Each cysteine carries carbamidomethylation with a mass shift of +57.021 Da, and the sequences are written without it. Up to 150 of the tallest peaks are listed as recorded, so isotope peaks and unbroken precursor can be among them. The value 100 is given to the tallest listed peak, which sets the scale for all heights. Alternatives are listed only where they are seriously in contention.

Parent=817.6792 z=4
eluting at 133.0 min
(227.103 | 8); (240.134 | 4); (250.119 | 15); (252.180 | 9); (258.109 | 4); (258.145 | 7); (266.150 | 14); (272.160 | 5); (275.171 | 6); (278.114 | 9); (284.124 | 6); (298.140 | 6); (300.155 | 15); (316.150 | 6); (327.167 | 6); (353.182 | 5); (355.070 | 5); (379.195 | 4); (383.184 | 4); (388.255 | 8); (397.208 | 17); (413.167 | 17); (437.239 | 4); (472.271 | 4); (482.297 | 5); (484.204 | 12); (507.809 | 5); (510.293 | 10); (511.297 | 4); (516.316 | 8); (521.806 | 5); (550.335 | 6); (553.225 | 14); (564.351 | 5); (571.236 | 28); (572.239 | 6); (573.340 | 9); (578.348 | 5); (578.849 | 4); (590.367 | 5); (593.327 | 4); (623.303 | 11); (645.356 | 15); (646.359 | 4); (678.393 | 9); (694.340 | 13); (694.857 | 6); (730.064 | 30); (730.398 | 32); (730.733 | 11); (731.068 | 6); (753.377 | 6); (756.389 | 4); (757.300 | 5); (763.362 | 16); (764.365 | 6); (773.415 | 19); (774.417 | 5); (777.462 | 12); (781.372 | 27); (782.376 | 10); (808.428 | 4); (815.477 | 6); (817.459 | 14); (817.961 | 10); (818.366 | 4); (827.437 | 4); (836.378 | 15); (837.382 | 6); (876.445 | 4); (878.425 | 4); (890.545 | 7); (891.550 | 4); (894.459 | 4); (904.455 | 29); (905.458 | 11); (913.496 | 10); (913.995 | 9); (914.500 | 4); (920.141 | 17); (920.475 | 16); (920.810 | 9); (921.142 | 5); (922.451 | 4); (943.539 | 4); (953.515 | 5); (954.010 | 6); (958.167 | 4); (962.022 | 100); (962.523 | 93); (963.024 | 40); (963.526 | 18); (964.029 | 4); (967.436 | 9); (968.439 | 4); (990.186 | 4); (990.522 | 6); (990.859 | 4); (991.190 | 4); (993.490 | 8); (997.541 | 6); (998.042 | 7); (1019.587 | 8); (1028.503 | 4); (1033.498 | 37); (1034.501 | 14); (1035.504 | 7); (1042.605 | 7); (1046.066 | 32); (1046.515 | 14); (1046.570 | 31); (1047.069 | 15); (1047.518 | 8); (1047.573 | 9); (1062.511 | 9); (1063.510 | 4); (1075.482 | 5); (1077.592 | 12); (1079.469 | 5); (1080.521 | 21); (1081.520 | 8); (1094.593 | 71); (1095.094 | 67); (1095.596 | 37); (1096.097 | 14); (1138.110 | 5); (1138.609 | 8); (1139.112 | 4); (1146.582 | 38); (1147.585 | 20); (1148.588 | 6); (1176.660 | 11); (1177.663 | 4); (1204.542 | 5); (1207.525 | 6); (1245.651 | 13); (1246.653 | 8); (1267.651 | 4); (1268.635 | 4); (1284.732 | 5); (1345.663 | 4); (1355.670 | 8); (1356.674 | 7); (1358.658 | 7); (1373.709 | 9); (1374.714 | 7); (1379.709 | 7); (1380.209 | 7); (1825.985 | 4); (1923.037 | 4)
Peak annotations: 227.103 internal PE; 258.109 internal QE; 258.145 internal KQ[Deamidated]; 266.150 internal PPA; 272.160 a3; 284.124 internal PEG; 300.155 b3; 379.195 b4-18; 388.255 y3; 397.208 b4; 437.239 internal PLPE; 510.293 b5; 511.297 b5 13C; 730.064 y19^3+; 730.398 y19^3+ 13C; 730.733 y19^3+ 13C2; 731.068 y19^3+ 13C3; 808.428 y13^2+; 904.455 b9-18; 905.458 b9-18 13C; 913.496 y15^2+; 913.995 y15^2+ 13C; 914.500 y15^2+ 13C2; 920.141 y25^3+; 920.475 y25^3+ 13C; 920.810 y25^3+ 13C2; 921.142 y25^3+ 13C3; 922.451 b9; 953.515 y16-17^2+; 954.010 y16-17^2+ 13C; 962.022 y16^2+; 962.523 y16^2+ 13C; 963.024 y16^2+ 13C2; 963.526 y16^2+ 13C3; 990.186 y27^3+; 990.522 y27^3+ 13C; 990.859 y27^3+ 13C2; 991.190 y27^3+ 13C3; 993.490 b10; 997.541 y17^2+; 998.042 y17^2+ 13C; 1046.066 y18^2+; 1046.570 y18^2+ 13C; 1047.069 y18^2+ 13C2; 1047.573 y18^2+ 13C3; 1062.511 b11-18; 1063.510 b11-18 13C; 1080.521 b11; 1081.520 b11 13C; 1094.593 y19^2+; 1095.094 y19^2+ 13C; 1095.596 y19^2+ 13C2; 1096.097 y19^2+ 13C3; 1138.110 y20^2+; 1138.609 y20^2+ 13C; 1139.112 y20^2+ 13C2; 1146.582 y9; 1147.585 y9 13C; 1148.588 y9 13C2; 1345.663 b14; 1379.709 y25^2+; 1380.209 y25^2+ 13C; 1825.985 y15; 1923.037 y16
Call: ADIPLPEGEASPPAPPLKQ[Deamidated]VLEMQEQLQKL
P(correct): 0.85
Alternative assignments: none close
Modifications: deamidation on Q19; Monoisotopic mass: 3266.7108 Da; Error: -7.1 ppm; Matched intensity: 59%; Source protein: V-type proton ATPase 116 kDa subunit a 2 (ATP6V0A2, Q9Y487); Position in protein: 75-104; Species: Homo sapiens

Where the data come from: Organism(s): Homo sapiens. Recorded for this sample: strain: A549; material: cells; treatment: TNF-alpha; extract: diGly ubiquitin remnant enrichment, SCX fractionation; method: SILAC labelling; fraction: 1. The fragments were produced by HCD.